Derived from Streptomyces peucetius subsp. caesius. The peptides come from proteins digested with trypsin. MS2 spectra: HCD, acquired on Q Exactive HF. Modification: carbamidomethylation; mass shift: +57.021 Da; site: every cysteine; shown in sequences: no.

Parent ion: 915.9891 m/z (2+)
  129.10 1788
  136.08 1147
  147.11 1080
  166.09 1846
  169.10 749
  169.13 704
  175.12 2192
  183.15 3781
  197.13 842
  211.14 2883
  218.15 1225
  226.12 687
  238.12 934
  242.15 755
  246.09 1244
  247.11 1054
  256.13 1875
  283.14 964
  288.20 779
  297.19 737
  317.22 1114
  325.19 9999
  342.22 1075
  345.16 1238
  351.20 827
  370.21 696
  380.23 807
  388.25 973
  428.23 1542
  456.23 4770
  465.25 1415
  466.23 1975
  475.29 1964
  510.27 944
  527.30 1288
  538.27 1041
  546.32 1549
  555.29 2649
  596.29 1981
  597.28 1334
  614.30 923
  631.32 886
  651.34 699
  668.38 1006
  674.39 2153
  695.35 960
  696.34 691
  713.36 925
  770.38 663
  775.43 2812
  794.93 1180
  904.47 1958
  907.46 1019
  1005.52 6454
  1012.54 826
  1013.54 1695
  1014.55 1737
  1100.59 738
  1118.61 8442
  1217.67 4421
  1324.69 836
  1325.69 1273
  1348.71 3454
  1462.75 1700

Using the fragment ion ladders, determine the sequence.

Precursor neutral mass is 1829.964 Da (m/z 915.9891, charge state 2+).

Reading from the C-terminal end, the y series starts at water plus a proton (19.018):
y1 147.11: +128.09 = K
y2 218.15: +71.04 = A
y3 317.22: +99.07 = V
y4 388.25: +71.03 = A
y5 475.29: +87.04 = S
y6 546.32: +71.03 = A
y? 674.39: +128.07 = a gap (could be Q, or A + G, in either order)
y? 775.43: +101.04 = T
y? 904.47: +129.04 = E
y? 1005.52: +101.05 = T
y? 1118.61: +113.09 = L/I
y? 1217.67: +99.06 = V
y? 1348.71: +131.04 = M
y? 1462.75: +114.04 = N
Subtract the last y ion from the whole peptide (MH+): 368.22 = a gap, left open

b ladder as read from the N-terminus, with a proton (1.007) as the base:
b? 256.13: +255.12 = a gap, left open
b? 614.30: +358.17 = a gap, left open

Given the precursor mass, the b ion at 256.13 and the y ion at 1462.75 break bonds that are 113.10 apart: L/I

What the steps support is (255.12 Da)LNMVLTET(128.07 Da)ASAVAK; they leave the rest open. L stands for leucine or isoleucine, which have the same mass.

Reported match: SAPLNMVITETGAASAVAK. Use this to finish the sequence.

SAP weighs 255.122, for the gap of 255.12.
GA weighs 128.059, for the gap of 128.07.
Peptide mass: 1829.956 Da (calculated).

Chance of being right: 0.99
Peak annotations:
129.10	y1-H2O
147.11	y1
169.10	internal-AP
183.15	internal-PL-CO
211.14	internal-PL
218.15	y2
238.12	b3-H2O
242.15	internal-AVA
246.09	internal-NM
256.13	b3
317.22	y3
325.19	internal-PLN
345.16	internal-NMV
351.20	b4-H2O
388.25	y4
456.23	internal-PLNM
465.25	b5-H2O
466.23	b5-NH3
475.29	y5
546.32	y6
555.29	internal-PLNMV
596.29	b6-H2O
614.30	b6
668.38	internal-PLNMVI
674.39	y8
695.35	b7-H2O
696.34	b7-NH3
775.43	y9
904.47	y10
1005.52	y11
1100.59	y12-H2O
1118.61	y12
1217.67	y13
1348.71	y14
1462.75	y15